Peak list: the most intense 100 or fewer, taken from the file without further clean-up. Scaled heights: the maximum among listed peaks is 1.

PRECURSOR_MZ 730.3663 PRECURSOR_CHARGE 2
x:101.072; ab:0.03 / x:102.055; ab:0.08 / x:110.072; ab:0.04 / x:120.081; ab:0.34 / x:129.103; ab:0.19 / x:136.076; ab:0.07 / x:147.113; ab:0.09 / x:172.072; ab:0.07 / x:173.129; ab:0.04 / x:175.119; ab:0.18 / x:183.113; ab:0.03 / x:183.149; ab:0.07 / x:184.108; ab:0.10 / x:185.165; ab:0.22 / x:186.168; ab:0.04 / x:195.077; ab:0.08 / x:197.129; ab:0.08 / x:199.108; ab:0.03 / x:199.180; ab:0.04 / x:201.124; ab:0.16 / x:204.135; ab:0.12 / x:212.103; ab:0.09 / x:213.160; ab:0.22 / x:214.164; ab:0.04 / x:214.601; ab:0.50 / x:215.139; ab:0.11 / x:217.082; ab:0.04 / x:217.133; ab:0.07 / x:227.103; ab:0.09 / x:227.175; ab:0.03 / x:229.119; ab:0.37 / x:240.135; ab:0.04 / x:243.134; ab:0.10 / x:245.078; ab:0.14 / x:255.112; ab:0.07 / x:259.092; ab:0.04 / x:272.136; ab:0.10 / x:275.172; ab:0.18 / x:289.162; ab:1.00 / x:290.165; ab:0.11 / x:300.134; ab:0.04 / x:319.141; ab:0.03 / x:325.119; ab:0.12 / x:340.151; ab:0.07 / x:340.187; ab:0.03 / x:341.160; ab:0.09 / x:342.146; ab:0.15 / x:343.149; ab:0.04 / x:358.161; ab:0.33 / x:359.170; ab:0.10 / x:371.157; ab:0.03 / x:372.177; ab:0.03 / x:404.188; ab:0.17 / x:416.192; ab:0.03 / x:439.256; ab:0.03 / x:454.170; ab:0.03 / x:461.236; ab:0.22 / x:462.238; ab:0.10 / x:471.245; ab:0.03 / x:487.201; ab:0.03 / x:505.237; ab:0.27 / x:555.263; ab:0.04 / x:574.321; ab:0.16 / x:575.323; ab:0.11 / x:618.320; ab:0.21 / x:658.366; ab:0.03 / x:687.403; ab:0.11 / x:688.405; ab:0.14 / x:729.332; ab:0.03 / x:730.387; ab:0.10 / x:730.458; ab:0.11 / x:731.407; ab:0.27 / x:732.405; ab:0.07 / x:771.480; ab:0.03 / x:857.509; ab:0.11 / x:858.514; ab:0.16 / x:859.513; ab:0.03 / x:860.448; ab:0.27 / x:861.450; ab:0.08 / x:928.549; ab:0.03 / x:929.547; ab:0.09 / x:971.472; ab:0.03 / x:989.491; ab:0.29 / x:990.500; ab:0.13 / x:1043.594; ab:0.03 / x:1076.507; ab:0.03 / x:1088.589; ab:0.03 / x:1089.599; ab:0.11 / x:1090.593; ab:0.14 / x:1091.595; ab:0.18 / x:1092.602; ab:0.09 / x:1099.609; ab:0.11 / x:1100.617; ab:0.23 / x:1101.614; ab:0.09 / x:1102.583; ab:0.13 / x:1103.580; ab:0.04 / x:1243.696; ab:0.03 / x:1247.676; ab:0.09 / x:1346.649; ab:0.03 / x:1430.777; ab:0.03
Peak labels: 175.12 [y1], 289.16 [y2], 404.19 [y3], 505.24 [y4], 618.32 [y5], 860.45 [y7], 989.49 [y8], 1102.58 [y9], 1346.65 [y11], 229.12 [b2], 358.16 [b3], 471.25 [b4], 272.14 [y2-NH3], 971.47 [y8-H2O], 340.15 [b3-H2O], 201.12 [a2], 372.18 [internal ELE], 487.20 [internal DELE], 102.06 [imm(E)], 290.17 [y2 isotope], 861.45 [y7 isotope], 990.50 [y8 isotope], 1103.58 [y9 isotope]
Candidate peptides:
1. LDELEELLTN[Deamidated]NR | near certain, 99%
Mods: deamidation on N10; Mass error: -1.5 ppm; Matched intensity: 36%; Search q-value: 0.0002; Source protein: NADH dehydrogenase [ubiquinone] iron-sulfur protein 2, mitochondrial (NDUFS2, O75306); Position in protein: 255-266; Precursor neutral mass: 1458.718 Da; Residues whose order the peaks leave open: E6-L7

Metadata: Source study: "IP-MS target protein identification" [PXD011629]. Experimental condition: material: SDS-PAGE gel band of immunoprecipitate; treatment: immunoprecipitation with monoclonal antibody; extract: antibody pull-down, in-gel digest. Protease used: trypsin. The peptide ions were fragmented by HCD.